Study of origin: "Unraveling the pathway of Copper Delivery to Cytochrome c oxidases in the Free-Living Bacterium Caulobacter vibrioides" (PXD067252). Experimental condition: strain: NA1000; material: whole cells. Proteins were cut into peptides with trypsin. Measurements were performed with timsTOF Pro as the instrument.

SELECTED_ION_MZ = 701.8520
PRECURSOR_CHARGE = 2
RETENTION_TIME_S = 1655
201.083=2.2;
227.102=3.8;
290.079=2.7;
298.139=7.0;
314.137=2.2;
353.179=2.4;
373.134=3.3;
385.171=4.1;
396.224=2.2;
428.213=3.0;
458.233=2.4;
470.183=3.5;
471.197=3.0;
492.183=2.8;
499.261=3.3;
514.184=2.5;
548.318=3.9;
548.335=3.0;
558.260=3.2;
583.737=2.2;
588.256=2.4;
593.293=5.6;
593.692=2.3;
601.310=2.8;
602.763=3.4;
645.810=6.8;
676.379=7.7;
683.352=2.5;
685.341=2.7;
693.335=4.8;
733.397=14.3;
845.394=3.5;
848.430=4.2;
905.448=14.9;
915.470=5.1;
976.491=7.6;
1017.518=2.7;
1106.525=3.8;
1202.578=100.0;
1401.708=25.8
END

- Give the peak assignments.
  548.32 is y4 | 676.38 is y6 +GA | 733.40 is y7 +G | 848.43 is y8 +D | 905.45 is y9 +G | 976.49 is y10 +A | 1202.58 is y12 +PE | 693.34 is precursor-NH3(2+) | 227.10 is int PE | 298.14 is int PEA | 314.14 is int SPE | 373.13 is int EAGD | 385.17 is int SPEA

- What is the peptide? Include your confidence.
  LSPEAGDGGAPLYR [almost certain]

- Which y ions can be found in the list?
  y4, y6, y7, y8, y9, y10 and y12.

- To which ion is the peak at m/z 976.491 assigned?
  The peak at m/z 976.491 is y10: the last 10 residues (AGDGGAPLYR), charge 1+.

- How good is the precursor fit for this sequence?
  Calculated m/z: 701.8517; error: +0.4 ppm.